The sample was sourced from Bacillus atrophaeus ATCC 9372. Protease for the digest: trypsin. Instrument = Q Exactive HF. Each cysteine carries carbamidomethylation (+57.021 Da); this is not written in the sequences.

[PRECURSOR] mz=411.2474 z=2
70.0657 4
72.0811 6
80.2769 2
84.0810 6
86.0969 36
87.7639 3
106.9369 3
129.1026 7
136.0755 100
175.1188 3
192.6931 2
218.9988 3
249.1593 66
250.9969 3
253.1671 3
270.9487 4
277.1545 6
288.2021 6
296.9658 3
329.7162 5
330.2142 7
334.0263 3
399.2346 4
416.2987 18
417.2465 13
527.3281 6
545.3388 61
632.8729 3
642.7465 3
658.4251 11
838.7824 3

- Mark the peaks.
  417.2465 (y4), 545.3388 (y5 +K), 658.4251 (y6 +I), 329.7162 (y6^2+), 277.1545 (b2 +YI), 129.1026 (y1-H2O), 399.2346 (y4-H2O), 249.1593 (a2), 72.0811 (immonium V), 84.0810 (immonium K-NH3), 86.0969 (immonium L/I), 136.0755 (immonium Y)

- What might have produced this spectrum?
  YIKVGNK
Estimated confidence: high

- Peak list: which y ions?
  y4, y5 and y6.

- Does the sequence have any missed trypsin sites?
  The sequence shows 1: after K3.